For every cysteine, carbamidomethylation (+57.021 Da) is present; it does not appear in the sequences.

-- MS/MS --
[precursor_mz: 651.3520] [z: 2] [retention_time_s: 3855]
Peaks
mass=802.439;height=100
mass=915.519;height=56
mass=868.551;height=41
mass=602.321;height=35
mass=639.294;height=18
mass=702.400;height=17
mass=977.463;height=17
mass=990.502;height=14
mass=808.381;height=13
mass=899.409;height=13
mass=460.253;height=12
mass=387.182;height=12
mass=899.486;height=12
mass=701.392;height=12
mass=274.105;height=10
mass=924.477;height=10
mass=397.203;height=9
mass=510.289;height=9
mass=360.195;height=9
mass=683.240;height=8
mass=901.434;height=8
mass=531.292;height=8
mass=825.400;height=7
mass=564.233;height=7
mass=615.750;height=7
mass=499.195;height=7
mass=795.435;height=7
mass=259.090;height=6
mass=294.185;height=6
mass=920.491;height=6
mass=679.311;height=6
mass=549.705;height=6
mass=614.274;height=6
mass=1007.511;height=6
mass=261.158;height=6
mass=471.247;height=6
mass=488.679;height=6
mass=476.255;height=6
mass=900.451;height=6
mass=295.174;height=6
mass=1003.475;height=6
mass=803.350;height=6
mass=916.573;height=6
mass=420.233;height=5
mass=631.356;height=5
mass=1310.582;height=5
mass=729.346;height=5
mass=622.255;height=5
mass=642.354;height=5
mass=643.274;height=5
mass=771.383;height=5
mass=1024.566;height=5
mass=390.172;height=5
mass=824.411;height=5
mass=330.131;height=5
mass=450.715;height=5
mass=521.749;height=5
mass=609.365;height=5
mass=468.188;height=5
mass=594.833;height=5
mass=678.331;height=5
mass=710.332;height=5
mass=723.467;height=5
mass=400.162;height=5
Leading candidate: TGDIITVAAGLDR
Est. probability: 0.99
Modifications: none
Formula: C55H96N16O20
Monoisotopic mass: 1300.6987 Da
Precursor mass error: -7.1 ppm
Explained intensity: 39%
Bonds covered: 8 of 12
Observed mass: 1300.689 Da
Residues whose order the peaks leave open: T1-D3, L11-R13
Assignments:
y8 802.439
y9 915.519
y6 602.321
y4 460.253
b4 387.182
b10 899.486
y7 701.392
b3 274.105
y5 531.292
precursor-H2O++ 642.354

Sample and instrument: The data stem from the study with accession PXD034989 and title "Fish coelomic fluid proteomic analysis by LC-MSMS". Peptides were generated by digestion with trypsin. The instrument was timsTOF Pro.